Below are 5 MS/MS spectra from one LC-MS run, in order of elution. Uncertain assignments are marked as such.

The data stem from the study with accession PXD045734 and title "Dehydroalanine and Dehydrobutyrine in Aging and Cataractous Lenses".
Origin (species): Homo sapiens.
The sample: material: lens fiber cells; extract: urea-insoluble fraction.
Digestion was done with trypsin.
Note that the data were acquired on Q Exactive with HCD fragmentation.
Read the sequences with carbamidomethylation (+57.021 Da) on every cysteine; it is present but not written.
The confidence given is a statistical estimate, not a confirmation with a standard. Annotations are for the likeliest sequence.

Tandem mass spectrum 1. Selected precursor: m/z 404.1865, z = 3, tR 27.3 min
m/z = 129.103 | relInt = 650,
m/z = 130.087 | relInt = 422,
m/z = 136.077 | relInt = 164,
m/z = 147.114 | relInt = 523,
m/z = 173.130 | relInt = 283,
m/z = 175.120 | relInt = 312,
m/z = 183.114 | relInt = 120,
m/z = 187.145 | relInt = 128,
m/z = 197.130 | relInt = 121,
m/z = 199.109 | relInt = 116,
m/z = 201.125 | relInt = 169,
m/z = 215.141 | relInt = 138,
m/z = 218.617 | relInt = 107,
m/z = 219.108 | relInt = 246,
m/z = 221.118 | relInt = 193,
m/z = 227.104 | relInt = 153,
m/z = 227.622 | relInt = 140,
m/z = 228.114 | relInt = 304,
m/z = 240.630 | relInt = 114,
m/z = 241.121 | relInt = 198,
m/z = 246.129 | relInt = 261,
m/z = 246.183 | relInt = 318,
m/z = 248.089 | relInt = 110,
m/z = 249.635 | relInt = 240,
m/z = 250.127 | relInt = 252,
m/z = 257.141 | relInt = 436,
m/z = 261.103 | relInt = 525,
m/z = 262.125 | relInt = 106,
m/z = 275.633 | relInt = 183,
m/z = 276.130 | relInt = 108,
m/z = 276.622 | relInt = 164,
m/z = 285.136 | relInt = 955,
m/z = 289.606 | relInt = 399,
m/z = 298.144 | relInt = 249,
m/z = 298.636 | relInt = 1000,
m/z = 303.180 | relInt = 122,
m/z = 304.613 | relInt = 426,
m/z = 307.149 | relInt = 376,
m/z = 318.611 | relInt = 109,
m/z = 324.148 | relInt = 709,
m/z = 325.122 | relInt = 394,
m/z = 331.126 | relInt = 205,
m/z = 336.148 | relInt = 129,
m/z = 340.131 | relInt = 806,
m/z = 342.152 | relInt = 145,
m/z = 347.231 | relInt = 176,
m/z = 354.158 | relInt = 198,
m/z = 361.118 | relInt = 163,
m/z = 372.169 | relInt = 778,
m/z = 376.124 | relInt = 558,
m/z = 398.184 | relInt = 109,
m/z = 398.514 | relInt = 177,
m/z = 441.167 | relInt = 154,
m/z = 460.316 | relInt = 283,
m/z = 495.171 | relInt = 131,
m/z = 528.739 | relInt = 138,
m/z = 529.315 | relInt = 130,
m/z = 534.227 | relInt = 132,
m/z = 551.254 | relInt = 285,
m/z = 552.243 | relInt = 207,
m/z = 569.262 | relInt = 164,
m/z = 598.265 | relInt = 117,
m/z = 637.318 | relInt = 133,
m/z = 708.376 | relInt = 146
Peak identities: y(1)+ at 147.11, y(2)+ at 246.18, y(3)+ at 347.23, y(4)+ at 460.32, b(2)+ at 285.14, b(3)+ at 372.17, b(5)++ at 318.61, b(6)++ at 376.12, y(1)-H2O+ at 129.10, y(1)-NH3+ at 130.09, y(9)-NH3++ at 528.74, b(3)-H2O+ at 354.16, a(2)+ at 257.14, precursor-H2O+++ at 398.18, precursor-NH3+++ at 398.51
Candidate: HFSPEDLTVK, carrying a calcium ion in place of two protons (+37.947 Da) at an undetermined site (90%)
Taxon: Homo sapiens

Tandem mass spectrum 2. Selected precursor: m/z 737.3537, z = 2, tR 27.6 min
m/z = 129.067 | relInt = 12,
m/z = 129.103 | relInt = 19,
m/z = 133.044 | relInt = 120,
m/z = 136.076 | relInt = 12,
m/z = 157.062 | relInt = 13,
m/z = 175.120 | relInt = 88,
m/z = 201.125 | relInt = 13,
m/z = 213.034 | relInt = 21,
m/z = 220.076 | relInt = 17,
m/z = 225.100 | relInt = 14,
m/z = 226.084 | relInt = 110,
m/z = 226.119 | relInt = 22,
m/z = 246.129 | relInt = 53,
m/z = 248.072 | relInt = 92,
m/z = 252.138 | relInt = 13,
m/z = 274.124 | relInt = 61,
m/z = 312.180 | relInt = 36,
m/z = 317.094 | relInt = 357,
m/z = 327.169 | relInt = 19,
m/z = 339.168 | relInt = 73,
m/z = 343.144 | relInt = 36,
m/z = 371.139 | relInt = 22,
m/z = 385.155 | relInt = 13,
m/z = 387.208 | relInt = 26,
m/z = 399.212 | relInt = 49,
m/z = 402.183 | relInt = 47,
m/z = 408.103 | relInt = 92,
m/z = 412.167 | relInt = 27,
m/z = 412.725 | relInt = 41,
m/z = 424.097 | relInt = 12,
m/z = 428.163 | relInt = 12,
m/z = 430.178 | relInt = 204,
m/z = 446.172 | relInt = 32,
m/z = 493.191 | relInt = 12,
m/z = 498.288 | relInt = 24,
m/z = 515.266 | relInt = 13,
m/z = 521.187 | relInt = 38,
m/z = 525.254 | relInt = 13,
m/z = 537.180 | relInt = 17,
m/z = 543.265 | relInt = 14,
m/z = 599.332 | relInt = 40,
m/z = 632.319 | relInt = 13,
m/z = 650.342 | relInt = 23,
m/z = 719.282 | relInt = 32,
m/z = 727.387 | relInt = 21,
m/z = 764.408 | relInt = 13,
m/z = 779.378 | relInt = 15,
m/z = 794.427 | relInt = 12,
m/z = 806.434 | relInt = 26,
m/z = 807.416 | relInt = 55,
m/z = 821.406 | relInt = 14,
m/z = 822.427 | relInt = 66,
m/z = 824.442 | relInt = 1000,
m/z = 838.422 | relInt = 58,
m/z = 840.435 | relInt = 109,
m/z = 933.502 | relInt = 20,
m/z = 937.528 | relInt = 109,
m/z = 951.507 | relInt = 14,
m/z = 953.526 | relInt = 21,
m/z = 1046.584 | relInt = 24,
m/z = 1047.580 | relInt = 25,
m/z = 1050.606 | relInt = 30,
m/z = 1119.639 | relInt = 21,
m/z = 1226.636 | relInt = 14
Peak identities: -
Candidate: no reliable match

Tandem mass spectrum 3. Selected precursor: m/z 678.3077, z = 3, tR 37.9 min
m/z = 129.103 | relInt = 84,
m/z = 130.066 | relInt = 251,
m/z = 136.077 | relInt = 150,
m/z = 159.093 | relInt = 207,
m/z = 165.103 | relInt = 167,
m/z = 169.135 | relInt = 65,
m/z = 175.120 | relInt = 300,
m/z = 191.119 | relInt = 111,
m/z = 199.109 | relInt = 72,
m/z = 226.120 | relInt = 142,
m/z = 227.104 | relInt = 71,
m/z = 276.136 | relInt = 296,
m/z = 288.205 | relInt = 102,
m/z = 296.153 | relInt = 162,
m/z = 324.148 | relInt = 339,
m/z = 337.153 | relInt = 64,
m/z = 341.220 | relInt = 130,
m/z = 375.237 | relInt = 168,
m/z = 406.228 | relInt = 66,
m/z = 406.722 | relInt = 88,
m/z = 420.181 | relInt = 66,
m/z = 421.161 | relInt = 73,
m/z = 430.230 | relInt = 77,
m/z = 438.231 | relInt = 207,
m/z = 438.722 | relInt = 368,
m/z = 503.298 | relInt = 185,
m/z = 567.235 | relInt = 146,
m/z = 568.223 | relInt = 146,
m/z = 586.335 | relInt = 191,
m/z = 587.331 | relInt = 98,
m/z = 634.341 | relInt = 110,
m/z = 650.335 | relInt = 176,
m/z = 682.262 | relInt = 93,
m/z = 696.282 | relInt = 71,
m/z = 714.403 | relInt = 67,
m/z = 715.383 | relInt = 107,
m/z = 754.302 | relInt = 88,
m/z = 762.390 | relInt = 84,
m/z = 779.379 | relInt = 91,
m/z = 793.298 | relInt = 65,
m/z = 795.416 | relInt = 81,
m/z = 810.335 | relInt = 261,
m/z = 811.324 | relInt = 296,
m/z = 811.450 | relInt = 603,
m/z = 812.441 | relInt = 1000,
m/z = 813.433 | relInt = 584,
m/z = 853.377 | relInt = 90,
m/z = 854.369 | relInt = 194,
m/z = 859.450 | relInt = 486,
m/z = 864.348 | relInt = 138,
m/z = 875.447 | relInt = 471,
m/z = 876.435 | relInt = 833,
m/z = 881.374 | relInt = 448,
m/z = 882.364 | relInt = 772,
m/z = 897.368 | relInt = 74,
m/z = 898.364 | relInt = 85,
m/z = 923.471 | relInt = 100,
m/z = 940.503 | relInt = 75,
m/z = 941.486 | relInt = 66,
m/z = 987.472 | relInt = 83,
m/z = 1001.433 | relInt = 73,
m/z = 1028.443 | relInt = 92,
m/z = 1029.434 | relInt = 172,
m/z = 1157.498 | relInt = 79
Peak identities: y(1)+ at 175.12, y(2)+ at 288.21, y(3)+ at 375.24, y(4)+ at 503.30, y(5)+ at 650.34, y(6)+ at 779.38, y(7)+ at 876.44, y(7)++ at 438.72, b(2)+ at 324.15, b(4)+ at 568.22, b(5)+ at 754.30, b(6)+ at 811.32, b(7)+ at 882.36, b(8)+ at 1029.43, b(9)+ at 1157.50, y(5)-CH4SO+ at 586.34, y(6)-CH4SO+ at 715.38, y(7)-CH4SO++ at 406.72, y(8)-NH3+ at 987.47, b(3)-H2O+ at 421.16, b(7)-H2O+ at 864.35, a(2)+ at 296.15, a(7)+ at 854.37, a(8)+ at 1001.43, int. GAF at 276.14, immonium W at 159.09
Candidate: HWN[Deamidated]EWGAFQPQ[Deamidated]M[Oxidation]QSLR (85%) or another sequence or form (15%)
Modifications: deamidation on N3, deamidation on Q11 and oxidation on M12
Calculated mass: 2031.8897 Da
Mass error: +5.7 ppm
Intensity explained: 45%
Bond coverage: 13 of 15
Taxon: Homo sapiens
Order taken from the database: H1-W2, N3-E4

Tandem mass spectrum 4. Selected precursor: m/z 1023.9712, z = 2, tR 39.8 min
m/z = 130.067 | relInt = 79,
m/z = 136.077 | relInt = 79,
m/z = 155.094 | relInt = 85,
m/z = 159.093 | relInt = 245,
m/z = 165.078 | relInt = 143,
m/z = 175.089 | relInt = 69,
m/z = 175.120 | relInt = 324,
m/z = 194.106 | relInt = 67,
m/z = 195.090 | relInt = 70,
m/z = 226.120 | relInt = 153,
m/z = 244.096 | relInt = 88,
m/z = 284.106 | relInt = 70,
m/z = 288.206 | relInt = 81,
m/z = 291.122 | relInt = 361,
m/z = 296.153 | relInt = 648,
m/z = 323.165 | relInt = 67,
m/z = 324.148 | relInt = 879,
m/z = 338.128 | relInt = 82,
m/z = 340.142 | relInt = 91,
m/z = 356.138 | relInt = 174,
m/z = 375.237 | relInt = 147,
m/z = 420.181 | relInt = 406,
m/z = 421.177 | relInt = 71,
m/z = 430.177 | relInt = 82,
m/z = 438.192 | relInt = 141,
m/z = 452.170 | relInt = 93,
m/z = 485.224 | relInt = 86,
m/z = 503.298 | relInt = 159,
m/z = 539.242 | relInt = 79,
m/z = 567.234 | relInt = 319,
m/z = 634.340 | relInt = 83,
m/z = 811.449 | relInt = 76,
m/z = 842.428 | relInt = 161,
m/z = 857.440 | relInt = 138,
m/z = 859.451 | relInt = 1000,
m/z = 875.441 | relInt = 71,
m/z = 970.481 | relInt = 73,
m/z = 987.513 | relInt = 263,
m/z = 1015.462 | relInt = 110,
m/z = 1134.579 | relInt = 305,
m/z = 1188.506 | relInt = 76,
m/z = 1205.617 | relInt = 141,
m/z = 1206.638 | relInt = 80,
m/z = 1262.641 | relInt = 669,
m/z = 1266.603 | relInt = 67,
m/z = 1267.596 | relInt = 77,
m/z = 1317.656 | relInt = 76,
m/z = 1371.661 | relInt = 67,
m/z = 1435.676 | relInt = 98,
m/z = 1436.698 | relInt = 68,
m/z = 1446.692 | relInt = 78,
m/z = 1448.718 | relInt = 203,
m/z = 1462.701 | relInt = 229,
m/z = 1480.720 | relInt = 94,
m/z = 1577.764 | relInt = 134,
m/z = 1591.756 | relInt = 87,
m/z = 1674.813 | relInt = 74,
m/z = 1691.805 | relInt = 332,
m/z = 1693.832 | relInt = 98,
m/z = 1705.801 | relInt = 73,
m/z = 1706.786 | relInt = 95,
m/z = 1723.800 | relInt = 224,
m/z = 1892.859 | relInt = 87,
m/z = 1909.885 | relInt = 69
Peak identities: y(1)+ at 175.12, y(2)+ at 288.21, y(3)+ at 375.24, y(4)+ at 503.30, y(5)+ at 634.34, y(7)+ at 859.45, y(8)+ at 987.51, y(9)+ at 1134.58, y(10)+ at 1205.62, y(11)+ at 1262.64, y(12)+ at 1480.72, y(14)+ at 1723.80, y(15)+ at 1909.89, b(2)+ at 324.15, b(3)+ at 438.19, b(4)+ at 567.23, b(9)+ at 1188.51, y(7)-NH3+ at 842.43, y(8)-NH3+ at 970.48, y(12)-H2O+ at 1462.70, y(13)-H2O+ at 1591.76, y(14)-H2O+ at 1705.80, y(14)-NH3+ at 1706.79, y(15)-NH3+ at 1892.86, b(3)-H2O+ at 420.18, a(2)+ at 296.15, a(4)+ at 539.24, precursor-NH3++ at 1015.46, int. QP at 226.12, int. NE at 244.10, int. WNE at 430.18, int. QPQM at 485.22, immonium W at 159.09
Candidate: HWNEW[Dioxidation]GAFQPQMQSLR (90%)
Modifications: dioxidation on W5
Calculated mass: 2045.9166 Da
Mass error: +5.5 ppm
Intensity explained: 70%
Bond coverage: 14 of 15
Taxon: Homo sapiens
Order taken from the database: P10-Q11

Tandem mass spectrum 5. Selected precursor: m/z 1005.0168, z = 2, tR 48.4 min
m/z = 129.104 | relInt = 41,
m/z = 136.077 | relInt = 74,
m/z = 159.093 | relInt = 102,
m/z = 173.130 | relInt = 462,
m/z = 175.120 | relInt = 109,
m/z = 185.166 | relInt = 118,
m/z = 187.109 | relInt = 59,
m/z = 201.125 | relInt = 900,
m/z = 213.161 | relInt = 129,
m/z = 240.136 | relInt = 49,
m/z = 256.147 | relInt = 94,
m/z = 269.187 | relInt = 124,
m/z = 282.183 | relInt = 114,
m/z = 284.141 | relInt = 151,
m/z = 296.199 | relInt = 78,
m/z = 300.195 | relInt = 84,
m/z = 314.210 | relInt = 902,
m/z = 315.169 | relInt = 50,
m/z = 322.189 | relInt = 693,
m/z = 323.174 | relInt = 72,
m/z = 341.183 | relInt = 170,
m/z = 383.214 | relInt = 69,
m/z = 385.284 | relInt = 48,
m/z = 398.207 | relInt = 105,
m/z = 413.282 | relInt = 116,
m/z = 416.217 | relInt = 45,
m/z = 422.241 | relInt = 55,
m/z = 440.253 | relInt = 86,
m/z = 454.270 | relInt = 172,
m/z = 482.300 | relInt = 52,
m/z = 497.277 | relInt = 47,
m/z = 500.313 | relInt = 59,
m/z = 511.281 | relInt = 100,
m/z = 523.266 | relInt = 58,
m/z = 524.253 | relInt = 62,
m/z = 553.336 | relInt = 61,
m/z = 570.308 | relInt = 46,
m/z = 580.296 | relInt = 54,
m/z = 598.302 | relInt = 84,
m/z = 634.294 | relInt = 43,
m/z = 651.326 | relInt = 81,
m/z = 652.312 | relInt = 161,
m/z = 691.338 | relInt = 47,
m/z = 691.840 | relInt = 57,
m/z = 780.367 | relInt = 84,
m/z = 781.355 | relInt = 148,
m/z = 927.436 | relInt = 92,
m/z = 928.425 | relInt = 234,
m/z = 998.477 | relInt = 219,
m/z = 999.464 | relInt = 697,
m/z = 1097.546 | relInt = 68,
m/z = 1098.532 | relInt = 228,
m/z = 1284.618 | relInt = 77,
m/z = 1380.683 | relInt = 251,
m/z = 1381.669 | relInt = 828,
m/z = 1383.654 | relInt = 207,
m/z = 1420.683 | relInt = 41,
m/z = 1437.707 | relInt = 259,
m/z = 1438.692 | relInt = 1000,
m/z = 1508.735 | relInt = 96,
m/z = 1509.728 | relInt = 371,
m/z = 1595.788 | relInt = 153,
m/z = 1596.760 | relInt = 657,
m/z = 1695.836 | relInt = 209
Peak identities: y(1)+ at 175.12, y(2)+ at 322.19, y(4)+ at 524.25, y(5)+ at 652.31, y(6)+ at 781.36, y(7)+ at 928.43, y(8)+ at 999.46, y(9)+ at 1098.53, y(10)+ at 1284.62, y(11)+ at 1381.67, y(11)++ at 691.34, y(12)+ at 1438.69, y(13)+ at 1509.73, y(14)+ at 1596.76, y(15)+ at 1695.84, b(2)+ at 201.13, b(3)+ at 314.21, b(4)+ at 413.28, b(5)+ at 500.31, y(5)-H2O+ at 634.29, y(12)-H2O+ at 1420.68, b(3)-H2O+ at 296.20, b(5)-H2O+ at 482.30, b(6)-H2O+ at 553.34, a(2)+ at 173.13, a(4)+ at 385.28, int. IV-CO at 185.17, int. VS at 187.11, int. IV at 213.16, int. PW-CO at 256.15, int. IVS-H2O at 282.18, int. PW at 284.14, int. IVS at 300.20, int. VSAG at 315.17, int. PWV at 383.21, immonium W at 159.09, y(11)++ 13C at 691.84
Candidate: SIIVSAGPWVAFEQSN[Deamidated]FR (90%) or SIIVSAGPWVAFEQ[Deamidated]SNFR (10%)
The peaks do not settle the modification site.
Modifications: deamidation on N16
Calculated mass: 2008.0054 Da
Mass error: +6.8 ppm
Intensity explained: 76%
Bond coverage: 15 of 17
Taxon: Homo sapiens
Order taken from the database: S1-I2, S15-N16